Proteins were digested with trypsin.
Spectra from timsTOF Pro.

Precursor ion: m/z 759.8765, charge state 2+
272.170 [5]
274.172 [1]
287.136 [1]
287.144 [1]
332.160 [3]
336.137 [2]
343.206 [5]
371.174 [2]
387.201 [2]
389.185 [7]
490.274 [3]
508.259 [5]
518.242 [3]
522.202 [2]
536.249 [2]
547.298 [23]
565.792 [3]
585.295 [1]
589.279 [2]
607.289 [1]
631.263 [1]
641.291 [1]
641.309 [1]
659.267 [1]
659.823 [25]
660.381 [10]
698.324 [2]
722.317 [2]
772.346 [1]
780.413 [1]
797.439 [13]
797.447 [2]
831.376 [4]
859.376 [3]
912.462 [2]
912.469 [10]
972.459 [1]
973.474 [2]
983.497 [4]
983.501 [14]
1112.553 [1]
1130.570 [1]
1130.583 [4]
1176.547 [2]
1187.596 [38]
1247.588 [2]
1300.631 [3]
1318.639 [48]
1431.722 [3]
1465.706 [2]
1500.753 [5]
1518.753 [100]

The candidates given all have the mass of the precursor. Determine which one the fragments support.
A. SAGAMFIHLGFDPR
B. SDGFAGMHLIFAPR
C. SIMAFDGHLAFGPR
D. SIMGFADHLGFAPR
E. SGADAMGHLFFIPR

The peptide is SIMGFADHLGFAPR (D). Matched b and y ions stand at 5 for A, 6 for B, 13 for C, 23 for D and 3 for E.

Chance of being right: 99%
Labelled peaks:
272.17  y2
343.21  y3
490.27  y4
547.30  y5
660.38  y6
797.44  y7
912.47  y8
983.50  y9
1130.57  y10
565.79  y10++
1187.60  y11
1318.64  y12
659.82  y12++
1431.72  y13
332.16  b3
389.19  b4
536.25  b5
607.29  b6
722.32  b7
859.38  b8
972.46  b9
1176.55  b11
1247.59  b12
780.41  y7-NH3
1112.55  y10-H2O
585.30  y11-H2O++
1300.63  y12-H2O
371.17  b4-H2O
518.24  b5-H2O
589.28  b6-H2O
508.26  a5
831.38  a8
1518.75  p
336.14  int. MGF